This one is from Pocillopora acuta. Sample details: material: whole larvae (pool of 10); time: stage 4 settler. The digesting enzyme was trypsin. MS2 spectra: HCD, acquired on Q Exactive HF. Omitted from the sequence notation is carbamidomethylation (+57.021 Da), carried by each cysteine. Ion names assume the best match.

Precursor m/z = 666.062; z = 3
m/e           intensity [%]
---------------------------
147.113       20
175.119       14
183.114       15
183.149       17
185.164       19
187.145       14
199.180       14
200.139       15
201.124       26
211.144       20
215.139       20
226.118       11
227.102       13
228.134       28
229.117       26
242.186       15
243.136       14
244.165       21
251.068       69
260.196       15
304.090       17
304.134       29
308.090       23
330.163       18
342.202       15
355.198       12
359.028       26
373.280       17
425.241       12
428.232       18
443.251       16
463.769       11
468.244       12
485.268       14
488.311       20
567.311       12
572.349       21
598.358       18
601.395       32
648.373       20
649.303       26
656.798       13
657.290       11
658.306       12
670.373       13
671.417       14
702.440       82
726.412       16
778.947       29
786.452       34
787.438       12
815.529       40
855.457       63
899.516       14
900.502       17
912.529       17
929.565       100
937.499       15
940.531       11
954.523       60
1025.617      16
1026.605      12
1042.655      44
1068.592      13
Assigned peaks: 147.11 y1, 187.15 y3^2, 200.14 int IN-CO, 201.12 int DL-CO, 215.14 int LT, 228.13 int IN, 229.12 int DL, 242.19 b2, 243.14 b4^2, 260.20 y2, 342.20 int EVI, 355.20 b6-NH3^2, 373.28 y3, 428.23 b7^2, 443.25 int LTLD, 468.24 b4-NH3, 485.27 b4, 488.31 y4, 598.36 b5, 601.40 y5, 702.44 y6, 726.41 b6, 815.53 y7, 855.46 b7, 912.53 y8-NH3, 929.57 y8, 937.50 b8-NH3, 954.52 b8, 1025.62 y9-NH3, 1042.66 y9
Sequence: LKQDLQEVINLTLDLLK (confidence 99%)
PTMs: none; Theoretical neutral mass: 1995.1616 Da; Bond coverage: 14 of 16; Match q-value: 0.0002; Observed mass: 1995.164 Da; Residues whose order the peaks leave open: L1-K2, Q3-D4